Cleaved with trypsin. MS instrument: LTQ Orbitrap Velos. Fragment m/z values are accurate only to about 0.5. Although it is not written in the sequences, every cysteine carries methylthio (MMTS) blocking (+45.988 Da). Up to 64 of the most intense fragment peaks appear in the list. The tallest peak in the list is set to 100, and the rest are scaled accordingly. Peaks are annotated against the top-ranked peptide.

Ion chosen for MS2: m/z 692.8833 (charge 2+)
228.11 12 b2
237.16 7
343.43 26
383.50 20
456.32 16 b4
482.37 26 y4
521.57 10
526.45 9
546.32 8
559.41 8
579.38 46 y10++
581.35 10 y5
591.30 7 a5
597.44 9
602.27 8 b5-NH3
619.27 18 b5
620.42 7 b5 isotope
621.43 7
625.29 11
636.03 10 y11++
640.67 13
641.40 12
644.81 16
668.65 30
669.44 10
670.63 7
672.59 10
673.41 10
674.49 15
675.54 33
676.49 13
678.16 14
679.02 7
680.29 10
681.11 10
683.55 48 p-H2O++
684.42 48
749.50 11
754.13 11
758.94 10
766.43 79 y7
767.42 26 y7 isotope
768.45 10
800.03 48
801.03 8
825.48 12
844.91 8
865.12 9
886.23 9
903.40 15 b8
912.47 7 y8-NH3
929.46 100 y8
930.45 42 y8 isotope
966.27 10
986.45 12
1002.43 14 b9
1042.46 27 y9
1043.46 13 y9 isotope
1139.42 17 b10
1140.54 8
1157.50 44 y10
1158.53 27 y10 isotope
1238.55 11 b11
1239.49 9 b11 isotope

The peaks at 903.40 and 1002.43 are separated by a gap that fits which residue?
The step is 99.03; valine (V) has residue mass 99.07 and matches it.

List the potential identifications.
1) NLDLYANVVHVK (prob. 99%)